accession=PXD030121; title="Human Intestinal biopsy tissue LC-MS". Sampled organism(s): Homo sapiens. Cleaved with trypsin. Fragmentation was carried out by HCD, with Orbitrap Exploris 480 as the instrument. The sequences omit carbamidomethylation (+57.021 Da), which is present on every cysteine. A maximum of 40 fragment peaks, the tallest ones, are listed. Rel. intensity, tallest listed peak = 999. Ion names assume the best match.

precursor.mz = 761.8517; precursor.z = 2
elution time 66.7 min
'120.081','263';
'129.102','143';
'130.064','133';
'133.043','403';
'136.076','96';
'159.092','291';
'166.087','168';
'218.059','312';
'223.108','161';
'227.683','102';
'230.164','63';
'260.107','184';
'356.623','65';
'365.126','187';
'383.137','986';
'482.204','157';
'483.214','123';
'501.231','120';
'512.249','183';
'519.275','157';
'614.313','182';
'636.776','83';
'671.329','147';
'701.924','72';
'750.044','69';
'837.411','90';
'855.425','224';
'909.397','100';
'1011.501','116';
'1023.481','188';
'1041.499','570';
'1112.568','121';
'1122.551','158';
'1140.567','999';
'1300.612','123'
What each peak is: 1140.567 is b11 | 383.137 is y3 | 1041.499 is b10 | 133.043 is immonium C(cam) | 218.059 is int(CG) | 159.092 is immonium W | 120.081 is immonium F | 855.425 is b9 | 1023.481 is b10-H2O | 365.126 is y3-H2O | 260.107 is int(VC) | 512.249 is b10-H2O++ | 614.313 is b6 | 166.087 is y1 | 223.108 is y2 | 1122.551 is b11-H2O | 482.204 is y4 | 671.329 is b7 | 483.214 is b5-H2O | 1300.612 is b12 | 1112.568 is a11 | 501.231 is b5 | 909.397 is y8 | 837.411 is b9-H2O
Top candidate: KAEGDLGPSWVCGF
Estimated confidence: confident
Not ruled out: -
Monoisotopic mass: 1521.6922 Da
Precursor mass error: -2.2 ppm
Share of listed intensity explained: 85%
Precursor neutral mass: 1521.689 Da
Specificity: one end was not made by the enzyme
Residues the ladder does not order: K1-D5, P8-S9